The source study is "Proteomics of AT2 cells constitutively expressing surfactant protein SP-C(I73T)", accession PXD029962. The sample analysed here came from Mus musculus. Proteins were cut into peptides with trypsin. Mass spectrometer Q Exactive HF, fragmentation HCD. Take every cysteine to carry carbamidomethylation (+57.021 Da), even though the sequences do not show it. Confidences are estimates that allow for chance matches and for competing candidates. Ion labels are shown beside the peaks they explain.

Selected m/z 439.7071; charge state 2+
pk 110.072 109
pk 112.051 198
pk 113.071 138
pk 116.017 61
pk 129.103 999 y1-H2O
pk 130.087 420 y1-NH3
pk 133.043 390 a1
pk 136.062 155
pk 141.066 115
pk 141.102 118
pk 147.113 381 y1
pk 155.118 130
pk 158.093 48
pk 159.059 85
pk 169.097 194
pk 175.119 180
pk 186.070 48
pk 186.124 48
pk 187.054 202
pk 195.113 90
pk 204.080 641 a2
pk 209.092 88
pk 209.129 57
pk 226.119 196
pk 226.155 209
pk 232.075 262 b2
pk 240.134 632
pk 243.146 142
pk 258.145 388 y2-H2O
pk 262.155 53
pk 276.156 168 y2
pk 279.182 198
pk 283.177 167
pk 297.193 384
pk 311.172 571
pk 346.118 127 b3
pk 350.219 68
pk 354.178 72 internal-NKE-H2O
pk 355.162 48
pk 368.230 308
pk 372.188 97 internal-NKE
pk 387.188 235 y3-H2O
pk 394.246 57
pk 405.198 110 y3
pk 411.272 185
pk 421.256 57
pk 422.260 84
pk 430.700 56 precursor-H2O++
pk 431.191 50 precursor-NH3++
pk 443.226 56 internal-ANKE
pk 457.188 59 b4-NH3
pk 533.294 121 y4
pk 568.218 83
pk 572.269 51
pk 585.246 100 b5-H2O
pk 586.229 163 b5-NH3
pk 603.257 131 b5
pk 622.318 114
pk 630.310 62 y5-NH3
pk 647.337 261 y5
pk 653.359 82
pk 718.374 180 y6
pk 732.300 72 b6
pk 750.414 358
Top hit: CANKEEK [99%]
Modified residues: only the fixed ones | Formula: C34H59N11O14S | Calculated monoisotopic mass: 877.3964 Da | Error: +3.7 ppm | Bond coverage: 6 of 6 | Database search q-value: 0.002 | From protein: Glutathione reductase, mitochondrial (Gsr, P47791) | Protein positions: 445-451 | Protein's organism: Mus musculus | Observed mass: 877.400 Da | Peptide ends: one end was not made by the enzyme | Residues whose order the peaks leave open: none